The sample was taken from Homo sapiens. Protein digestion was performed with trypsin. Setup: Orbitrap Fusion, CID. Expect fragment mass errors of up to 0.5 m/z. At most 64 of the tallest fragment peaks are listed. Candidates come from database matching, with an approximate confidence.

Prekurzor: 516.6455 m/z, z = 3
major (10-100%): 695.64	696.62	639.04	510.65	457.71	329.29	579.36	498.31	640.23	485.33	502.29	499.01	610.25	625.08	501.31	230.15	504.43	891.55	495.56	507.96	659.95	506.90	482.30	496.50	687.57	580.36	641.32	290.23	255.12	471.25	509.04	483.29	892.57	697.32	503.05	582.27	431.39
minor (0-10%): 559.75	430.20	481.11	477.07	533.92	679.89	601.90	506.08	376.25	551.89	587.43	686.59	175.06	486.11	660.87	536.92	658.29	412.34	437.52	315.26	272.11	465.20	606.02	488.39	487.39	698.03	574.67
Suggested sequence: [+229.1629]-VTARPSQPPLPR [very strong, 99%]
Share of listed intensity explained: 38%
Protein: Cip1-interacting zinc finger protein (CIZ1, Q9ULV3)
Residues: 880-891
Taxon: Homo sapiens
Assigned peaks: 175.06 (y1), 255.12 (y2-NH3), 272.11 (y2), 290.23 (y5++), 329.29 (b1), 430.20 (b2), 465.20 (y4-NH3), 482.30 (y4), 485.33 (b7++), 501.31 (b3), 510.65 (precursor-H2O+++), 533.92 (b8++), 559.75 (y10++), 579.36 (y5), 580.36 (y5 isotope), 582.27 (b9++), 610.25 (y11++), 639.04 (b10++), 687.57 (b11++), 891.55 (y8), 892.57 (y8 isotope)